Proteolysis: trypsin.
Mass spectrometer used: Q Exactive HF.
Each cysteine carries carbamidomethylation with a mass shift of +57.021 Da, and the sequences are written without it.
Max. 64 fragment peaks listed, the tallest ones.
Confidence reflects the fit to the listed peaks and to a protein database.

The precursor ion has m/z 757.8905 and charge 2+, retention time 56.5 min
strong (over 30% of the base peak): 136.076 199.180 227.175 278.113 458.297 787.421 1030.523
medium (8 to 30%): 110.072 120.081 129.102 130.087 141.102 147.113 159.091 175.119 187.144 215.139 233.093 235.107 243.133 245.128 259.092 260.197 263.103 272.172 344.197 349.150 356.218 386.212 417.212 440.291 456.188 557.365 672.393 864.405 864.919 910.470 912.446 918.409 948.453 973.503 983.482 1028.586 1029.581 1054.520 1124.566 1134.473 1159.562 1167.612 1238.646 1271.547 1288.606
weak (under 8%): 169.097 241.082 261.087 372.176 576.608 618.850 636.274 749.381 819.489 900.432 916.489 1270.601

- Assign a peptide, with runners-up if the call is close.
  1. LLEEGWDDVPTLK [99%]

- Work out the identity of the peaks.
  458.30 (y4); 199.18 (a2); 227.18 (b2); 1030.52 (y9); 787.42 (y7); 129.10 (y1-H2O); 1288.61 (y11); 557.37 (y5); 1159.56 (y10); 147.11 (y1); 672.39 (y6); 243.13 (internal LE); 973.50 (y8); 215.14 (internal TL); 159.09 (immonium W); 260.20 (y2); 356.22 (b3); 187.14 (internal TL-CO); 440.29 (y4-H2O); 259.09 (internal EE); 130.09 (y1-NH3); 1270.60 (y11-H2O); 241.08 (internal EE-H2O); 749.38 (precursor-NH3++); 372.18 (internal LEE)

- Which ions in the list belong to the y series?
  y1, y2, y4, y5, y6, y7, y8, y9, y10 and y11.